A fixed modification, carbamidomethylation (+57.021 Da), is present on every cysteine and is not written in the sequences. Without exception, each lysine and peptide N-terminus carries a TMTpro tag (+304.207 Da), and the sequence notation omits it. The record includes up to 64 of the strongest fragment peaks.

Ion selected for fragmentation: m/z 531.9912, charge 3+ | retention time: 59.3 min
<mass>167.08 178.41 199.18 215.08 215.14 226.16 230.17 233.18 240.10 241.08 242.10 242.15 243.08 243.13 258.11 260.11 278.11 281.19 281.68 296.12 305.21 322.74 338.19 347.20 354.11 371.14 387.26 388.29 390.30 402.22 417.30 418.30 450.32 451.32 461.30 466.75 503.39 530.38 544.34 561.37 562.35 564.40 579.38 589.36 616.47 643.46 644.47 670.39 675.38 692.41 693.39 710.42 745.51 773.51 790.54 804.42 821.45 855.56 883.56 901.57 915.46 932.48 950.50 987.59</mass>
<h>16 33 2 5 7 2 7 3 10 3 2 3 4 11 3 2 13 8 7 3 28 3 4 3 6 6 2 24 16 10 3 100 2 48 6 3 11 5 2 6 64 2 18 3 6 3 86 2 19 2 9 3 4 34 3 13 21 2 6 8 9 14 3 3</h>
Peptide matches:
1) LILEQMQ(-17.03)K (low)
2) LILEQ(-17.03)MQK (very low)
Precursor neutral mass: 1592.952 Da
Annotated peaks (first sequence):
215.08 → MQ(-17.03)-CO internal
215.14 → LE-CO internal
226.16 → y1^2
240.10 → EQ-H2O internal
243.08 → MQ(-17.03) internal
243.13 → LE internal
258.11 → EQ internal
260.11 → QM internal
281.68 → y2^2
305.21 → whole tag
347.20 → y3^2
371.14 → QMQ(-17.03) internal
390.30 → a1
418.30 → b1
451.32 → y1
466.75 → y5-H2O^2
503.39 → a2
544.34 → y2-H2O
562.35 → y2
616.47 → a3
644.47 → b3
675.38 → y3-H2O
693.39 → y3
745.51 → a4
773.51 → b4
804.42 → y4-NH3
821.45 → y4
883.56 → b5-H2O
901.57 → b5
932.48 → y5-H2O
950.50 → y5

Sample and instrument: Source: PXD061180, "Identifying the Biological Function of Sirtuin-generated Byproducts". Sample origin: Homo sapiens. The sample: strain: HCT116; material: cell lysate; extract: soluble fraction after 48-58 °C heat gradient; multiplexed treatments: water control, O-acetyl-ADP-ribose, ADP-ribose, nicotinamide, NAD, AMP (1 mM each). Enzyme used for proteolysis: trypsin. Tandem mass spectra were obtained on Orbitrap Fusion Lumos by means of HCD fragmentation.